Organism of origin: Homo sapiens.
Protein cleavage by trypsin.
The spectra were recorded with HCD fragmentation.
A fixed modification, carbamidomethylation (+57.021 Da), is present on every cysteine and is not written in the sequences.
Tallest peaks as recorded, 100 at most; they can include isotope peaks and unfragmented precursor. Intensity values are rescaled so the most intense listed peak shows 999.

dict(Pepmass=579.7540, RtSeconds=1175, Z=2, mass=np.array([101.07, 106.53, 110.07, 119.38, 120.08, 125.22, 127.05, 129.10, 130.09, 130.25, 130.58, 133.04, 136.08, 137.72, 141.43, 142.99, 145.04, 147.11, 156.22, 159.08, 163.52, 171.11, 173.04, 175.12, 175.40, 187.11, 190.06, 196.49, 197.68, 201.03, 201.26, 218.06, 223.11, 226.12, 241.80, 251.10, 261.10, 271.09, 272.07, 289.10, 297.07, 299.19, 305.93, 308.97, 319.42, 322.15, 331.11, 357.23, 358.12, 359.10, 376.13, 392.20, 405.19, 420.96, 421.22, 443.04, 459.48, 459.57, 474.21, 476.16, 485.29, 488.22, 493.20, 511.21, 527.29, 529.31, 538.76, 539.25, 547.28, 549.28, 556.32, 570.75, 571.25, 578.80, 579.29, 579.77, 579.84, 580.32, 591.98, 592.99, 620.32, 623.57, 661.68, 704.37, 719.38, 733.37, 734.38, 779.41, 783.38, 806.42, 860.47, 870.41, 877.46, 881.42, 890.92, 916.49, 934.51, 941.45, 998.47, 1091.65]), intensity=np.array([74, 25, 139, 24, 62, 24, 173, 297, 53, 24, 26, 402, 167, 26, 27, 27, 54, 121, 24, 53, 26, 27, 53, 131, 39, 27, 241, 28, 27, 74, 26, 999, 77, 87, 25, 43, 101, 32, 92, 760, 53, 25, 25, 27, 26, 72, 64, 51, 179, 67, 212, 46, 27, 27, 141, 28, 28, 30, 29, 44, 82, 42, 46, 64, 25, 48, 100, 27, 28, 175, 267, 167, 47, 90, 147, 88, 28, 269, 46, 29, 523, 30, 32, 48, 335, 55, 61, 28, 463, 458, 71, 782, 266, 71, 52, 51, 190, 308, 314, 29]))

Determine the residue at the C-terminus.
Arginine, symbol R.

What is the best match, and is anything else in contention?
CGASYAQVM[+15.9949]R
ID confidence: very high

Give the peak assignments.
[(101.07, "imm. Q"), (133.04, "a1+"), (136.08, "imm. Y"), (159.08, "int. AS"), (175.12, "y1+"), (190.06, "a2+"), (218.06, "b2+"), (223.11, "int. SY-CO"), (251.10, "int. SY"), (261.10, "a3+"), (271.09, "b3-H2O+"), (289.10, "b3+"), (322.15, "y2+"), (358.12, "b4-H2O+"), (376.13, "b4+"), (392.20, "y6++"), (421.22, "y3+"), (549.28, "y4+"), (556.32, "y5-CH4SO+"), (570.75, "parent-H2O++"), (571.25, "parent-H2O++ 13C"), (620.32, "y5+"), (719.38, "y6-CH4SO+"), (783.38, "y6+"), (806.42, "y7-CH4SO+"), (870.41, "y7+"), (877.46, "y8-CH4SO+"), (941.45, "y8+"), (998.47, "y9+")]